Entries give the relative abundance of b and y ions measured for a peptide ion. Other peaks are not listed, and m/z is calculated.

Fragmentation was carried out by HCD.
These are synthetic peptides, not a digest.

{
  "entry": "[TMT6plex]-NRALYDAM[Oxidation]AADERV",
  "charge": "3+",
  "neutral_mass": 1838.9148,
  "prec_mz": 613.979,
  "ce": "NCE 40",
  "mz_array": [118.086, 250.661, 274.187, 286.179, 342.721, 344.213, 403.230, 424.253, 481.766, 500.314, 517.285, 518.257, 589.294, 590.803, 626.321, 660.331, 684.435, 719.353, 878.404, 962.526, 993.431, 1033.563],
  "intensity_array": [20, 60, 140, 20, 60, 20, 800, 40, 1000, 10, 190, 50, 80, 70, 40, 170, 20, 80, 20, 60, 20, 40],
  "label": ["y(1)", "b(2)++", "y(2)", "b(3)++", "b(4)++", "b(1)", "y(3)", "b(5)++", "b(6)++", "b(2)", "b(7)++", "y(4)", "y(5)", "b(8)++", "b(9)++", "y(6)", "b(4)", "b(11)++", "y(8)", "b(6)", "y(9)", "b(7)"]
}

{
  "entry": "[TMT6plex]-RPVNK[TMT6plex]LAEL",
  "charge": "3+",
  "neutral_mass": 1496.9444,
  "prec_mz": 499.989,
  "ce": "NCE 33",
  "mz_array": [132.102, 193.639, 261.145, 348.721, 386.271, 527.350, 583.892, 619.411, 683.932, 802.524, 1112.688],
  "intensity_array": [692, 385, 308, 308, 385, 231, 692, 1000, 769, 154, 154],
  "label": ["y(1)", "b(1)++", "y(2)", "b(4)++", "b(1)", "b(5)++", "b(6)++", "b(7)++", "b(8)++", "y(5)", "y(8)"]
}

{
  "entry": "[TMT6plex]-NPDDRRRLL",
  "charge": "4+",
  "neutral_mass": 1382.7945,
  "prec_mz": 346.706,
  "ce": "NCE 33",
  "mz_array": [132.102, 238.501, 245.186, 276.844, 279.198, 344.213, 347.537, 357.248, 380.546, 401.287, 414.762, 418.241, 441.266, 520.802, 556.293, 671.320],
  "intensity_array": [40, 440, 10, 1000, 30, 820, 40, 40, 50, 20, 10, 50, 80, 20, 820, 190],
  "label": ["y(1)", "y(5)+++", "y(2)", "y(6)+++", "y(4)++", "b(1)", "y(8)+++", "y(5)++", "b(7)+++", "y(3)", "y(6)++", "b(8)+++", "b(2)", "y(8)++", "b(3)", "b(4)"]
}

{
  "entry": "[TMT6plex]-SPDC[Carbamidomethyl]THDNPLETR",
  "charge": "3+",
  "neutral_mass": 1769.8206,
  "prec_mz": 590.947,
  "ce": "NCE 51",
  "mz_array": [175.119, 276.167, 317.202, 405.209, 464.213, 518.293, 521.727, 529.282, 578.748, 615.346, 689.313, 729.389, 790.360, 844.416, 981.475],
  "intensity_array": [430, 540, 780, 70, 20, 60, 70, 1000, 20, 250, 230, 170, 130, 70, 20],
  "label": ["y(1)", "y(2)", "b(1)", "y(3)", "b(6)++", "y(4)", "b(7)++", "b(3)", "b(8)++", "y(5)", "b(4)", "y(6)", "b(5)", "y(7)", "y(8)"]
}

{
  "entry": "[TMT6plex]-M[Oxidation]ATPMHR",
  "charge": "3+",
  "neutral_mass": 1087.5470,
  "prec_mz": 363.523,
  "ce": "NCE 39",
  "mz_array": [156.593, 175.119, 270.639, 312.178, 377.206, 443.218, 448.243, 540.271, 549.290],
  "intensity_array": [40, 800, 70, 450, 1000, 470, 310, 570, 60],
  "label": ["y(2)++", "y(1)", "y(4)++", "y(2)", "b(1)", "y(3)", "b(2)", "y(4)", "b(3)"]
}

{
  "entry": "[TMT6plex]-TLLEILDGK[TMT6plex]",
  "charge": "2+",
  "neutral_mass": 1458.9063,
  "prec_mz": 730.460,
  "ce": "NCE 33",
  "mz_array": [331.218, 376.276, 433.297, 444.302, 548.324, 557.386, 661.408, 686.429, 774.492, 799.513, 903.535, 912.597, 1016.619, 1027.624, 1084.645, 1129.703],
  "intensity_array": [240, 60, 1000, 290, 250, 280, 270, 490, 230, 290, 260, 160, 220, 540, 30, 150],
  "label": ["b(1)", "y(1)", "y(2)", "b(2)", "y(3)", "b(3)", "y(4)", "b(4)", "y(5)", "b(5)", "y(6)", "b(6)", "y(7)", "b(7)", "b(8)", "y(8)"]
}

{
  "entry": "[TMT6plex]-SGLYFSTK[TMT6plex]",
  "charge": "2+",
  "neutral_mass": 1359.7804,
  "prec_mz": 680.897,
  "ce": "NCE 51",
  "mz_array": [317.202, 356.216, 374.224, 376.276, 477.323, 487.308, 564.355, 650.371, 711.424, 797.440],
  "intensity_array": [460, 70, 1000, 230, 80, 640, 80, 150, 20, 30],
  "label": ["b(1)", "y(4)++", "b(2)", "y(1)", "y(2)", "b(3)", "y(3)", "b(4)", "y(4)", "b(5)"]
}

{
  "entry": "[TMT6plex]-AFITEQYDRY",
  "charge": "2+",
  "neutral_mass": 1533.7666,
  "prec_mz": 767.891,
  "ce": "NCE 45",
  "mz_array": [182.081, 301.207, 338.182, 437.190, 448.276, 453.209, 561.360, 616.273, 662.407, 744.331, 791.450, 919.509, 974.421, 1087.505],
  "intensity_array": [40, 1000, 570, 10, 760, 70, 290, 20, 140, 40, 90, 20, 10, 10],
  "label": ["y(1)", "b(1)", "y(2)", "y(6)++", "b(2)", "y(3)", "b(3)", "y(4)", "b(4)", "y(5)", "b(5)", "b(6)", "y(7)", "y(8)"]
}

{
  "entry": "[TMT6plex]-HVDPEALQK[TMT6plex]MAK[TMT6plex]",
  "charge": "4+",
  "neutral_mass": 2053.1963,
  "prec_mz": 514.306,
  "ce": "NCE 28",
  "mz_array": [184.118, 289.680, 291.166, 339.692, 355.228, 367.229, 376.276, 392.923, 404.214, 439.732, 447.313, 466.298, 468.309, 491.967, 492.957, 496.274, 532.339, 560.303, 578.353, 581.324, 588.881, 624.399, 688.920, 737.447, 738.932, 794.960, 807.420, 878.457, 991.541],
  "intensity_array": [10, 20, 720, 100, 20, 190, 310, 30, 480, 660, 250, 130, 650, 560, 240, 90, 1000, 40, 280, 930, 620, 650, 150, 370, 40, 20, 70, 160, 30],
  "label": ["b(1)++", "y(3)++", "b(3)++", "b(4)++", "y(5)+++", "b(1)", "y(1)", "y(6)+++", "b(5)++", "b(6)++", "y(2)", "b(2)", "y(4)++", "y(9)+++", "b(9)+++", "b(7)++", "y(5)++", "b(8)++", "y(3)", "b(3)", "y(6)++", "y(7)++", "y(8)++", "y(9)++", "b(9)++", "y(10)++", "b(5)", "b(6)", "b(7)"]
}

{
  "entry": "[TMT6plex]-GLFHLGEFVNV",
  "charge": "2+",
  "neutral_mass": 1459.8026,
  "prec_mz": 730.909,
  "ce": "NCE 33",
  "mz_array": [232.129, 331.198, 399.247, 400.276, 427.758, 492.279, 547.344, 565.813, 615.348, 672.369, 684.403, 797.487, 854.509, 983.551, 1130.620, 1229.688],
  "intensity_array": [80, 20, 130, 30, 170, 1000, 130, 860, 300, 240, 220, 90, 30, 70, 40, 20],
  "label": ["y(2)", "y(3)", "b(5)++", "b(2)", "b(6)++", "b(7)++", "b(3)", "b(8)++", "b(9)++", "b(10)++", "b(4)", "b(5)", "b(6)", "b(7)", "b(8)", "b(9)"]
}

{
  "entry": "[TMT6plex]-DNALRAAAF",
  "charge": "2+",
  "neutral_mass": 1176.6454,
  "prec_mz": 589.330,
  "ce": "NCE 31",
  "mz_array": [166.086, 237.123, 345.197, 379.198, 400.235, 435.753, 459.240, 471.272, 506.790, 530.277, 535.299, 643.361, 648.383, 719.420, 799.462, 833.463, 941.537, 1012.574],
  "intensity_array": [310, 270, 500, 20, 600, 140, 150, 450, 760, 550, 80, 400, 90, 180, 30, 1000, 40, 40],
  "label": ["y(1)", "y(2)", "b(1)", "y(4)", "b(5)++", "b(6)++", "b(2)", "b(7)++", "b(8)++", "b(3)", "y(5)", "b(4)", "y(6)", "y(7)", "b(5)", "y(8)", "b(7)", "b(8)"]
}

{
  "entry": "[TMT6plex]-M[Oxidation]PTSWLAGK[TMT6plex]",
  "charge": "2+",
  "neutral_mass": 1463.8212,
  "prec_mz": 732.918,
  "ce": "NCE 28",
  "mz_array": [376.276, 377.206, 433.297, 504.334, 544.819, 575.306, 617.418, 662.338, 803.498, 848.417, 890.530, 961.501, 1032.539, 1088.630],
  "intensity_array": [190, 1000, 470, 400, 80, 40, 270, 60, 160, 70, 170, 50, 40, 680],
  "label": ["y(1)", "b(1)", "y(2)", "y(3)", "y(8)++", "b(3)", "y(4)", "b(4)", "y(5)", "b(5)", "y(6)", "b(6)", "b(7)", "y(8)"]
}

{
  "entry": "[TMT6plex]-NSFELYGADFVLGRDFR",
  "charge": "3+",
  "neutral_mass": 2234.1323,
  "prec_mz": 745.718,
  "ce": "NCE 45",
  "mz_array": [175.119, 322.187, 325.672, 344.213, 382.214, 431.245, 431.748, 437.214, 505.283, 578.314, 650.337, 707.356, 708.357, 763.421, 820.440, 862.489, 957.483, 983.504, 1009.558, 1040.525, 1111.562, 1226.589, 1252.643],
  "intensity_array": [360, 1000, 10, 190, 20, 310, 10, 60, 60, 270, 20, 810, 180, 30, 340, 10, 10, 60, 30, 50, 10, 80, 10],
  "label": ["y(1)", "y(2)", "y(5)++", "b(1)", "y(6)++", "b(2)", "y(7)++", "y(3)", "y(8)++", "b(3)", "y(5)", "b(4)", "y(12)++", "y(6)", "b(5)", "y(7)", "b(15)++", "b(6)", "y(8)", "b(7)", "b(8)", "b(9)", "y(11)"]
}

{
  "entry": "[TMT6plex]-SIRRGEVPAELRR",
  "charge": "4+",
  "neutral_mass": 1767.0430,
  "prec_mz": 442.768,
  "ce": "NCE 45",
  "mz_array": [166.114, 175.119, 222.656, 267.175, 293.697, 310.189, 317.202, 322.696, 331.220, 343.212, 371.222, 375.563, 399.242, 400.259, 420.756, 430.286, 444.304, 464.780, 513.788, 514.314, 531.984, 562.841, 573.347, 598.359, 644.384, 662.880, 741.437],
  "intensity_array": [30, 1000, 460, 10, 20, 260, 130, 10, 10, 20, 190, 70, 60, 40, 50, 80, 20, 200, 30, 60, 30, 30, 20, 20, 30, 20, 50],
  "label": ["y(2)++", "y(1)", "y(3)++", "b(5)+++", "b(3)++", "b(6)+++", "b(1)", "y(5)++", "y(2)", "b(7)+++", "y(6)++", "b(8)+++", "b(9)+++", "b(5)++", "y(7)++", "b(2)", "y(3)", "b(6)++", "y(9)++", "b(7)++", "b(12)+++", "b(8)++", "y(4)", "b(9)++", "y(5)", "b(10)++", "y(6)"]
}